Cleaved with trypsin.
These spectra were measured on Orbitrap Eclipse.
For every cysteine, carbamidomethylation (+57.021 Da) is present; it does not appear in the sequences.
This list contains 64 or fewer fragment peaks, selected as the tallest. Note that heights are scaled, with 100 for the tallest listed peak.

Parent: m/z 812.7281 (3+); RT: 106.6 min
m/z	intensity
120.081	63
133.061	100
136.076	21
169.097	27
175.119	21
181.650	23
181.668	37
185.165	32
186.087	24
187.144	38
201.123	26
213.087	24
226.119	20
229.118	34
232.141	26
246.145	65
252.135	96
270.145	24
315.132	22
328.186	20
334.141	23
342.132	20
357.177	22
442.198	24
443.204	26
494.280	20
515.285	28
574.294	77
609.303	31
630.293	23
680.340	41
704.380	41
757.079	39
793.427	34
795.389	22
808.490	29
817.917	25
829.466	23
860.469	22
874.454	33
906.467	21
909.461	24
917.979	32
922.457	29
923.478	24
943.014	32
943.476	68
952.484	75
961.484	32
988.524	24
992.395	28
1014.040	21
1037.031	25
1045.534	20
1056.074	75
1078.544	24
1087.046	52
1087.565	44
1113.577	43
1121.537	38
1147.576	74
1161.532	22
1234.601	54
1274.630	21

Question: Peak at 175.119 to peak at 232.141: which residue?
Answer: The residue mass of glycine (G) is 57.021, which matches the gap of 57.022.

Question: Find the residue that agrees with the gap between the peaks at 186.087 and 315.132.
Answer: Gap of 129.045 observed, consistent with residue mass 129.043 for glutamate (E).

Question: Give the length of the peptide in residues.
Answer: 23 residues in total.

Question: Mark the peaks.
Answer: {"175.119": "y1", "232.141": "y2", "494.280": "y4", "609.303": "y5", "680.340": "y6", "793.427": "y7", "922.457": "y8", "1147.576": "y10", "574.294": "y10²⁺", "1234.601": "y11", "186.087": "b2", "315.132": "b3", "442.198": "internal SPQE", "120.081": "imm. F", "136.076": "imm. Y"}

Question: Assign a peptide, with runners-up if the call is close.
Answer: ANEVGVDEFAGLSPQELADYVGR (prob. 0.99)

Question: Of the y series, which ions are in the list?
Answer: y1, y2, y4, y5, y6, y7, y8, y10 and y11.

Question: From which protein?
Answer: Mycothiol-dependent maleylpyruvate isomerase metal-binding domain-containing protein (Rv2036, O53480), residues 76 to 98.

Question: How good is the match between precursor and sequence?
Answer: Since the calculated m/z is 812.7274, the error works out to +0.8 ppm.